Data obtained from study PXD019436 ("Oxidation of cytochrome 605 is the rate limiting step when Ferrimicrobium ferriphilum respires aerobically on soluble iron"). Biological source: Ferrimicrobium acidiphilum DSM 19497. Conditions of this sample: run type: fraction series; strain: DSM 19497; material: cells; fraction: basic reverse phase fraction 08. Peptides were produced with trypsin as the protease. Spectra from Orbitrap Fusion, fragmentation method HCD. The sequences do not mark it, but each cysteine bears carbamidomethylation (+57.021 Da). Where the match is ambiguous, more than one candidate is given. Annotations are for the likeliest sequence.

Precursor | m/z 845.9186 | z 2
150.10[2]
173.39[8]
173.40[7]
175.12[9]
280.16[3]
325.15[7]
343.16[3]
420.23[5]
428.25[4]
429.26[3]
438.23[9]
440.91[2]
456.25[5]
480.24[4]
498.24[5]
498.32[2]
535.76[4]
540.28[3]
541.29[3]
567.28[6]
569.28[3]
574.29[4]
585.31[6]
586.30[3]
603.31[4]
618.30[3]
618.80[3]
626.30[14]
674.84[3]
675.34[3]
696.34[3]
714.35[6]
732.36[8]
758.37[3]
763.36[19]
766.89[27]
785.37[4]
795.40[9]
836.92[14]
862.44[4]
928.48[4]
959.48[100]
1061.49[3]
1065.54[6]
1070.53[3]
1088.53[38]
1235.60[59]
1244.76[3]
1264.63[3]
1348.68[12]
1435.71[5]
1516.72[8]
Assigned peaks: {"y1": 175.12, "b4-H2O": 325.15, "b4": 343.16, "a5": 428.25, "b5-H2O": 438.23, "b5": 456.25, "y9++": 480.24, "y4": 498.24, "y10-H2O++": 535.76, "y5": 569.28, "internal PSLFE": 574.29, "b6-H2O": 585.31, "b6": 603.31, "y11++": 618.30, "y11++ isotope": 618.80, "y6": 626.30, "y12++": 674.84, "y12++ isotope": 675.34, "b7-H2O": 714.35, "b7": 732.36, "y14-NH3++": 758.37, "y7": 763.36, "y14++": 766.89, "y15++": 795.40, "precursor-H2O++": 836.92, "y8": 862.44, "b9": 928.48, "y9": 959.48, "b10": 1065.54, "y10-H2O": 1070.53, "y10": 1088.53, "y11": 1235.60, "b13": 1264.63, "y12": 1348.68, "y13": 1435.71, "b15": 1516.72}
Matches:
  TGPSLFEPVHGAAHDR (99%)
Chemical formula: C74H111N23O23 | Error: +0.2 ppm | Share of listed intensity explained: 88% | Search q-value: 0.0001 | Protein: 3-isopropylmalate dehydrogenase (leuB, A0A0D8FWL2) | Residues: 266-281 | Organism: Ferrimicrobium acidiphilum | Stretches of unproven order: H14-D15